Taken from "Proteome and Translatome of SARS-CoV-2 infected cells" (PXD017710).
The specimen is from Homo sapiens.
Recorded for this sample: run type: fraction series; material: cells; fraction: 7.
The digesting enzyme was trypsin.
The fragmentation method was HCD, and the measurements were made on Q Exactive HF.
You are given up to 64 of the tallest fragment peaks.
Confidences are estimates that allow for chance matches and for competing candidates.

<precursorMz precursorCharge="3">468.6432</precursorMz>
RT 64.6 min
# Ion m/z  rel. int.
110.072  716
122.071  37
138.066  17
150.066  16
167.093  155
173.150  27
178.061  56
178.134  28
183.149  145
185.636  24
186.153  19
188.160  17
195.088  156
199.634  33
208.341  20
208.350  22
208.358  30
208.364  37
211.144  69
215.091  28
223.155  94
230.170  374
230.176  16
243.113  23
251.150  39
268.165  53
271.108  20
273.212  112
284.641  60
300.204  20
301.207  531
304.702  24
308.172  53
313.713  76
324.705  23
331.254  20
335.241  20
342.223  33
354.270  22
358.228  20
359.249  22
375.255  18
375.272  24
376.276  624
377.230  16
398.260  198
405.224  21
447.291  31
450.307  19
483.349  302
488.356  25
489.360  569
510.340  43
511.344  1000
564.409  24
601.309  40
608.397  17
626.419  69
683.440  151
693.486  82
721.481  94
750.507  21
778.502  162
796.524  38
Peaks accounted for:
* 110.07 = H immonium
* 167.09 = int GH-CO
* 183.15 = int PL-CO
* 195.09 = int GH
* 211.14 = int PL
* 223.16 = int HI-CO
* 230.17 = tag ion
* 251.15 = int HI
* 268.17 = int PLG
* 273.21 = a1
* 301.21 = b1
* 308.17 = int LGH
* 313.71 = y3^2+
* 342.22 = y4^2+
* 359.25 = y1-NH3
* 376.28 = y1
* 398.26 = b2
* 405.22 = int PLGH
* 447.29 = y6^2+
* 483.35 = a3
* 489.36 = y2
* 511.34 = b3
* 608.40 = b4
* 626.42 = y3
* 683.44 = y4
* 693.49 = a5
* 721.48 = b5
* 750.51 = a6
* 778.50 = b6
* 796.52 = y5
Possible sequences:
1) (tmt)-APLPLGHIK(tmt), 99%
Theoretical neutral mass: 1402.9066 Da
Explained intensity: 87%
Bonds covered: 8 of 8
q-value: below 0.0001
Source protein: Leukotriene A-4 hydrolase (LTA4H, P09960)
Order taken from the database: none